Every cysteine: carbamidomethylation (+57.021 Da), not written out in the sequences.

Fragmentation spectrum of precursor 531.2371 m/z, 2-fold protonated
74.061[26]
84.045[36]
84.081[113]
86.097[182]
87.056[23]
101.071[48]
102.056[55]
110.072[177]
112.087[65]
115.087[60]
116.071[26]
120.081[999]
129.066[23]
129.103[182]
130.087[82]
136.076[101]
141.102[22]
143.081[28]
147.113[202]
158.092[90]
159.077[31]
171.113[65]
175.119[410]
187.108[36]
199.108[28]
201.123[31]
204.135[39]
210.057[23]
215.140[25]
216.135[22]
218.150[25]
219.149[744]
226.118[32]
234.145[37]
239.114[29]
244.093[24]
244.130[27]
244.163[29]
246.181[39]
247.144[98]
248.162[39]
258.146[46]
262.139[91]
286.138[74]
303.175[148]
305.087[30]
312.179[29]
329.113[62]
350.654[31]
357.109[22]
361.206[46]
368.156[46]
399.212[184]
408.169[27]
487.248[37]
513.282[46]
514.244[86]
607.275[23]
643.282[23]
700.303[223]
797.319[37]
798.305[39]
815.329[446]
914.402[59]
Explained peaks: y1 = 175.119 | y2 = 312.179 | y3 = 399.212 | y4 = 514.244 | y5 = 643.282 | y6 = 700.303 | y6++ = 350.654 | y7 = 815.329 | y7++ = 408.169 | y8 = 914.402 | b2 = 247.144 | y1-NH3 = 158.092 | y7-H2O = 797.319 | y7-NH3 = 798.305 | a2 = 219.149 | E-H2O immonium = 84.045 | E immonium = 102.056 | H immonium = 110.072 | R-NH3 immonium = 112.087 | F immonium = 120.081
Candidates:
1. FVDGEDSHR 0.99
Modifications: none
Formula: C44H64N14O17
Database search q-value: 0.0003
Protein match: Dihydroorotate dehydrogenase (quinone), mitochondrial (dhod-1, O01815)
Location: 58-66
Neutral mass: 1060.460 Da

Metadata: Organisms in this study: Caenorhabditis elegans and Homo sapiens. The protein sample was treated with trypsin for digestion. Instrument: Q Exactive HF (fragmentation by HCD).